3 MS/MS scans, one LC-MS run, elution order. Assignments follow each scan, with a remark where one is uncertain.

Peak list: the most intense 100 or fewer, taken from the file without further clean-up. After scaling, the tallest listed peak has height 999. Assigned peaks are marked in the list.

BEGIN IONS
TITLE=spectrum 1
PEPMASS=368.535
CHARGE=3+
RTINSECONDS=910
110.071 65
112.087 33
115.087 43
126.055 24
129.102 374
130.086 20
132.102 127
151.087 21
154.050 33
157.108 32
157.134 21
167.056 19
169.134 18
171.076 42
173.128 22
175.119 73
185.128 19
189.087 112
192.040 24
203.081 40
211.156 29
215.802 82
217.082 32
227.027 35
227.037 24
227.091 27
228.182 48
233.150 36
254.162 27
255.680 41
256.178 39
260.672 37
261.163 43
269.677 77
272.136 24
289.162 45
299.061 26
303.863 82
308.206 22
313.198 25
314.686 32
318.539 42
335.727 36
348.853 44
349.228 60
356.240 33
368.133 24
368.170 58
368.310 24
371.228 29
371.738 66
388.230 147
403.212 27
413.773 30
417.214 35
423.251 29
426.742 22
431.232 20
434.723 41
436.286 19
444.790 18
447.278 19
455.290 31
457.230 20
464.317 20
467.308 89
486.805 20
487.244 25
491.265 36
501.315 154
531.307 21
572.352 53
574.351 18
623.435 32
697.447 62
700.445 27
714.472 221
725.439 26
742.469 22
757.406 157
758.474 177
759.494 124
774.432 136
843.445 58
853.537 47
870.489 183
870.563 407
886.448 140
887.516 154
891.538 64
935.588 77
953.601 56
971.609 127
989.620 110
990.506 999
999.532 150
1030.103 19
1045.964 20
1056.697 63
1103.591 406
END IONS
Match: unassigned

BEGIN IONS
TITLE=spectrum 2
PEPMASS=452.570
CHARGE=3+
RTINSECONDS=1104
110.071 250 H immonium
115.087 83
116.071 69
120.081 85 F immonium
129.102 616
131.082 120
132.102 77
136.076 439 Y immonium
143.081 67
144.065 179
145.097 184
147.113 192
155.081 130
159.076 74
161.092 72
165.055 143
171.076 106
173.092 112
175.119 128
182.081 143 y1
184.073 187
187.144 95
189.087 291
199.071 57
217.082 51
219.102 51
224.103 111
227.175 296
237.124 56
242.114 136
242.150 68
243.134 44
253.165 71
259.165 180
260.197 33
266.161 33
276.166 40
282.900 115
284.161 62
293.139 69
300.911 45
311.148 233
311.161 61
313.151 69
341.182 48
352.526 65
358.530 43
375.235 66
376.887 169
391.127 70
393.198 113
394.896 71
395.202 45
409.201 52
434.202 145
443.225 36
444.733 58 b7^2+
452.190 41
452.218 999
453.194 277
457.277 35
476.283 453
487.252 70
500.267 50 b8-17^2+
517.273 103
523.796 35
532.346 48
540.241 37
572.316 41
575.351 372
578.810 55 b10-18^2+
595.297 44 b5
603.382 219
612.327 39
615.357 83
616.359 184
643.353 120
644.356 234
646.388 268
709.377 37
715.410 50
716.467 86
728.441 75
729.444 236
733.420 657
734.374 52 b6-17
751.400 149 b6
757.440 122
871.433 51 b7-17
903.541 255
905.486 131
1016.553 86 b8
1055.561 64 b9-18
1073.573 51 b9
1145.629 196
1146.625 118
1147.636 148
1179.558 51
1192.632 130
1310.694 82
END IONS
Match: GRYFARHKGTY, fairly confident, 90%
Modifications: none
Bond coverage: 6 of 10

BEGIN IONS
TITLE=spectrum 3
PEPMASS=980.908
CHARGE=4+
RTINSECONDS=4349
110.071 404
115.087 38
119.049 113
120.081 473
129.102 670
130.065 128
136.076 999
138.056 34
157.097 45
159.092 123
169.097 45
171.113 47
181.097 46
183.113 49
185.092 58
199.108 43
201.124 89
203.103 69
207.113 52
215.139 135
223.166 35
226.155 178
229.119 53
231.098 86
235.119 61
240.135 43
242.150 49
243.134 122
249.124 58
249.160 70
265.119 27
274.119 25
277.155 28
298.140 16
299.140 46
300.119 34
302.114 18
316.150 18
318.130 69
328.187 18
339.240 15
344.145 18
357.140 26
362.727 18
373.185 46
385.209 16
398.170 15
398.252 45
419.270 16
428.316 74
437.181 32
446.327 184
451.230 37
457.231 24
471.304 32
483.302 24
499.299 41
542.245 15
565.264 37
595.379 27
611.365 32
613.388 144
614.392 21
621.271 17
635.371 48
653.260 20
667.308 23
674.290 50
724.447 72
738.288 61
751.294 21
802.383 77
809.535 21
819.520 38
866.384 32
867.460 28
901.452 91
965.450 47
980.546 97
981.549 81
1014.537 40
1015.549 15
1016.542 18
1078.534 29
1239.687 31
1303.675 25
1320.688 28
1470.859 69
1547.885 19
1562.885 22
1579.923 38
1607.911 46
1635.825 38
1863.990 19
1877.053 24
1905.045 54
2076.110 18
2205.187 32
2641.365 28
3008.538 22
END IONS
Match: not identified

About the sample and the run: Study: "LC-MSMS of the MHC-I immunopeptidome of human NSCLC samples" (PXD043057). The sample was sourced from Homo sapiens. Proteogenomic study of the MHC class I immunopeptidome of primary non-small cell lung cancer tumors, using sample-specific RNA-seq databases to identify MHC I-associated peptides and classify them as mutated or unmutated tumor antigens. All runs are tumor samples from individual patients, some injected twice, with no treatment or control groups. Sample details: material: lung tumor tissue; clinical group: non-small cell lung carcinoma; extract: MHC class I immunoprecipitation (W6/32), eluted peptides. The analysis was done without digesting the sample with a protease. Instrument: orbitrap.